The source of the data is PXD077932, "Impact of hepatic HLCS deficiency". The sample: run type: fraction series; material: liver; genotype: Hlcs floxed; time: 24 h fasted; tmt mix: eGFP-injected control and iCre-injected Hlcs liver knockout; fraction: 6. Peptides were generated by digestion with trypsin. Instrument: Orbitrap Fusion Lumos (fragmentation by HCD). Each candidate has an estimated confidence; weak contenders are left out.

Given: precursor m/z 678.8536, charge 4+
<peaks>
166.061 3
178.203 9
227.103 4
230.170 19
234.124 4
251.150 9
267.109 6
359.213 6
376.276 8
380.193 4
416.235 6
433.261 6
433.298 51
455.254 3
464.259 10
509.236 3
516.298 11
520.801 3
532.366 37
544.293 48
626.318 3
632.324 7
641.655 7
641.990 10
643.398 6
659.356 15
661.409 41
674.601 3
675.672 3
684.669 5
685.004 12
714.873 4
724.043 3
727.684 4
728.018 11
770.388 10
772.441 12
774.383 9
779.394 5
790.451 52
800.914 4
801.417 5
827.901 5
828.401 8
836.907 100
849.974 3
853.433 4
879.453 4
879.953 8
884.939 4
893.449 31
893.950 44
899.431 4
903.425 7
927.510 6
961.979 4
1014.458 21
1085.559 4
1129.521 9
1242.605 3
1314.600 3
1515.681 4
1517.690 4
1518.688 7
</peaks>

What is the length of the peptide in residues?
Its length is 18 residues.

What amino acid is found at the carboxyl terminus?
Lysine [K].

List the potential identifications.
(tmt)-EGQPEEDGK(tmt)EDLHEEVGK(tmt)
Probability: 0.99

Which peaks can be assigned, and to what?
{"b11++": 836.907, "y5+": 790.451, "y2+": 433.298, "b3+": 544.293, "b12++ M+1": 893.950, "y4+": 661.409, "y3+": 532.366, "b12++": 893.449, "b7+": 1014.458, "intact tag": 230.170, "internal EDGK(tmt)": 659.356, "y5-H2O+": 772.441, "b14+++ M+1": 685.004, "a3+": 516.298, "b13+++ M+1": 641.990, "b5+": 770.388, "y6++": 464.259, "internal LH": 251.150, "y1+": 376.276, "b11-NH3++": 828.401, "b13+++": 641.655, "y6+": 927.510, "b1+": 359.213, "b2+": 416.235, "internal HE": 267.109, "y4-H2O+": 643.398, "b11-H2O++": 827.901, "b14+++": 684.669, "b10++": 779.394, "internal LHE": 380.193, "b6+": 899.431, "b15+++": 727.684, "b9++": 714.873, "b13++": 961.979, "internal PE": 227.103, "b12-NH3++": 884.939, "prec-NH3++++": 674.601, "y7++": 520.801, "y11++": 849.974, "internal LHEE": 509.236, "y6-H2O++": 455.254}